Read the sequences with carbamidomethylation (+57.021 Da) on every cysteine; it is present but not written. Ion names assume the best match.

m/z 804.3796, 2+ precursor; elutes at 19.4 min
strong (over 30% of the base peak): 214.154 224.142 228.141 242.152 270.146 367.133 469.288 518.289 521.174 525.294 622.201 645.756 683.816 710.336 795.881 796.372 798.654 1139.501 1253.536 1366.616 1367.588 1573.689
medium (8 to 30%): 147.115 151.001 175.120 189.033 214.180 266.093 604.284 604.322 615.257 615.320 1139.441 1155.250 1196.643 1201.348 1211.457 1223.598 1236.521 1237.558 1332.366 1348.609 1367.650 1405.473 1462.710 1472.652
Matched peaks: 147.115 y1; 214.154 a2; 224.142 b2-18; 242.152 b2; 469.288 b4; 518.289 y4; 615.320 y5-18; 683.816 y11^2; 795.881 precursor-17^2; 1139.501 y9; 1236.521 y10-17; 1253.536 y10; 1348.609 y11-18; 1366.616 y11
Best hit: QIINTCMNDQKDK
Estimated confidence: 90%
Also possible: n/a
Modifications: only the fixed ones | Intensity explained: 48% | Backbone bonds with an ion: 5 of 12 | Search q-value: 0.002 | Precursor neutral mass: 1606.745 Da

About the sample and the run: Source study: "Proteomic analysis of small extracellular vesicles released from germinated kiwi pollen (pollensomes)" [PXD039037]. Derived from Actinidia chinensis. EVs pelleted by ultracentrifugation (100000 g) from germination medium, lysed in RIPA, S-trap trypsin digestion, RP-HPLC (C18 microflow) on TripleTOF 6600+, data-dependent acquisition (Top 30). Conditions of this sample: material: extracellular vesicles from pollen; treatment: germinated pollen; medium: germination medium (10% sucrose, boric acid, calcium nitrate). Peptides were generated by digestion with trypsin. The mass spectrometer was TripleTOF 6600.